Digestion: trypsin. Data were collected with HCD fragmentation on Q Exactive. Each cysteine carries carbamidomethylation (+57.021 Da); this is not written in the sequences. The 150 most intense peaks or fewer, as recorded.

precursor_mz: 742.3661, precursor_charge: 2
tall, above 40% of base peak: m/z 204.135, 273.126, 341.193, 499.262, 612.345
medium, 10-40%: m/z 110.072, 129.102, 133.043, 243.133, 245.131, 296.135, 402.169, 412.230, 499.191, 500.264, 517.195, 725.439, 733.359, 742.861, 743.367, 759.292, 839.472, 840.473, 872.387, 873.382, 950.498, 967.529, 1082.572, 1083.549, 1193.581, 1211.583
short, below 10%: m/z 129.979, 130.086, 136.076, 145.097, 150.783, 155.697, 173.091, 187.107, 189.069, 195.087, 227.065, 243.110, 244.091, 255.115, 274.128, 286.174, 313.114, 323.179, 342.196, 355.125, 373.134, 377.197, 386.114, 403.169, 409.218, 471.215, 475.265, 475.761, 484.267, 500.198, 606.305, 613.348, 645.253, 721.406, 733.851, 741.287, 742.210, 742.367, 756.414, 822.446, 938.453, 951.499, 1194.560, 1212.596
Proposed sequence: [+27.9949]-MLEDQNLISAHGK
Estimated probability: 0.85
Not ruled out: none close
Elemental formula: C62H102N18O22S; Calculated monoisotopic mass: 1482.7137 Da; Error: +2.7 ppm; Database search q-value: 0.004; Residues the ladder does not order: M1-L2, G12-K13
Peak labels:
110.072	H immonium
129.102	y1-H2O
130.086	y1-NH3
187.107	y2-NH3
195.087	internal HG
204.135	y2
243.110	internal QN
243.133	internal LE
244.091	internal DQ
245.131	a2
255.115	b2-H2O
273.126	b2
274.128	b2 isotope
296.135	internal SAH
341.193	y3
342.196	y3 isotope
355.125	internal EDQ-H2O
373.134	internal EDQ
402.169	b3
403.169	b3 isotope
409.218	internal ISAH
412.230	y4
475.265	y9-H2O++
475.761	y9-NH3++
484.267	y9++
499.262	y5
500.264	y5 isotope
517.195	b4
606.305	y11++
612.345	y6
613.348	y6 isotope
645.253	b5
733.359	parent-H2O++
742.367	parent++
759.292	b6
822.446	y8-NH3
839.472	y8
840.473	y8 isotope
872.387	b7
873.382	b7 isotope
950.498	y9-NH3
951.499	y9-NH3 isotope
967.529	y9
1193.581	y11-H2O